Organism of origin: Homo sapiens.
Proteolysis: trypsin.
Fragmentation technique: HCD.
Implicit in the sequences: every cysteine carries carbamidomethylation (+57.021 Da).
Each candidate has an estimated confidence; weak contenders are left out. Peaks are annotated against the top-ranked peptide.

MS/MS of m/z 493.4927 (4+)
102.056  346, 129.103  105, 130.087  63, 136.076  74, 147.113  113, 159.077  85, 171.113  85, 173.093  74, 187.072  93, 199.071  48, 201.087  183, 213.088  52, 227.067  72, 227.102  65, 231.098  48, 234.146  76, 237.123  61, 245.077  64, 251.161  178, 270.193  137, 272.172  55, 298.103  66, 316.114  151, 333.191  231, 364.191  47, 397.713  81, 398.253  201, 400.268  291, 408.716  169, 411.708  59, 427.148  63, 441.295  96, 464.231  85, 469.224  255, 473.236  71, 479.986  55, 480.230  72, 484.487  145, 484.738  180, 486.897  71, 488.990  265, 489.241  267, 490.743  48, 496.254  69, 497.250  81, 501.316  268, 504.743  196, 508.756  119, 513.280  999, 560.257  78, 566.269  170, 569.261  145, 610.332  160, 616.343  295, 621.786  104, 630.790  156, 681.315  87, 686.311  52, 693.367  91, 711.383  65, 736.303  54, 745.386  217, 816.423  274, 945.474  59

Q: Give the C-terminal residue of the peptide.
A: Lysine (K).

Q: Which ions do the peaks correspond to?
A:
- immonium E, 102.056
- y1-H2O, 129.103
- y1-NH3, 130.087
- y1, 147.113
- DA-CO internal, 159.077
- AE-CO internal, 173.093
- DA internal, 187.072
- AE internal, 201.087
- DP internal, 213.088
- ED-H2O internal, 227.067
- TE internal, 231.098
- ED internal, 245.077
- y4++, 251.161
- b2, 270.193
- EDA-H2O internal, 298.103
- EDA internal, 316.114
- y6-H2O++, 364.191
- b3, 398.253
- y3, 400.268
- y7++, 408.716
- b7-H2O++, 411.708
- y8-H2O++, 464.231
- b8-H2O++, 469.224
- y8++, 473.236
- y13+++, 486.897
- precursor-H2O++++, 488.990
- precursor-NH3++++, 489.241
- b4-NH3, 496.254
- y4, 501.316
- b9-H2O++, 504.743
- y9++, 508.756
- b4, 513.280
- y10++, 566.269
- b10-H2O++, 569.261
- b5, 610.332
- y5, 616.343
- y11-H2O++, 621.786
- y11++, 630.790
- y12++, 681.315
- b6-H2O, 693.367
- b6, 711.383
- y6, 745.386
- y7, 816.423
- y8, 945.474

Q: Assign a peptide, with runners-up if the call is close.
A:
1) RIQDPTEDAEAEDTPRK (confidence 99%)

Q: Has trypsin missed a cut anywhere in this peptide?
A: 2, located after R1 and R16.

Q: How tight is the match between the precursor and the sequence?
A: +3.8 ppm, based on a calculated m/z of 493.4908.

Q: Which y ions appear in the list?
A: y1, y3, y4, y5, y6, y7, y8, y9, y10, y11, y12 and y13.